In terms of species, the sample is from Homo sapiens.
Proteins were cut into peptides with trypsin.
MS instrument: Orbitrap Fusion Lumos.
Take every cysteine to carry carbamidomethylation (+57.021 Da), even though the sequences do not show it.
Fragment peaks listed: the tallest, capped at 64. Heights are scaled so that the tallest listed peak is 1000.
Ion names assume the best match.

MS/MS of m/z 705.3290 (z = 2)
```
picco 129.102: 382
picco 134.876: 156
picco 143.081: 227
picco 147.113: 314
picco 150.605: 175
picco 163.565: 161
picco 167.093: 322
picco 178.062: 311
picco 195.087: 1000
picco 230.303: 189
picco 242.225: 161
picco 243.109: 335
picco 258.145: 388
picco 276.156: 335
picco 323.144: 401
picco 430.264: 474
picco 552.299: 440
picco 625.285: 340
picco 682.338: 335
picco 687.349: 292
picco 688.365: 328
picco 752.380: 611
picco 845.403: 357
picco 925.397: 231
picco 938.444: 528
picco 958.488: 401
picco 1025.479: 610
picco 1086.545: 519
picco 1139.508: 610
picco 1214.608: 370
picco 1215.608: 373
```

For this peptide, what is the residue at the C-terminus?
That is lysine (K).

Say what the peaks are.
129.102 = y1-H2O; 143.081 = b2; 147.113 = y1; 258.145 = y2-H2O; 276.156 = y2; 552.299 = y4; 625.285 = y11-H2O²⁺; 752.380 = y6; 938.444 = y8; 1025.479 = y9; 1139.508 = y10

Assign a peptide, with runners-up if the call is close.
* AAQNSGEAEYIEK - 0.99

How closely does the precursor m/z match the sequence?
Calculated m/z: 705.3308; error: -2.5 ppm.

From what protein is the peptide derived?
Laminin subunit beta-1 (LAMB1, P07942), residues 1662 to 1674.

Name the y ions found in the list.
y1, y2, y4, y6, y8, y9 and y10.

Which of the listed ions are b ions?
b2.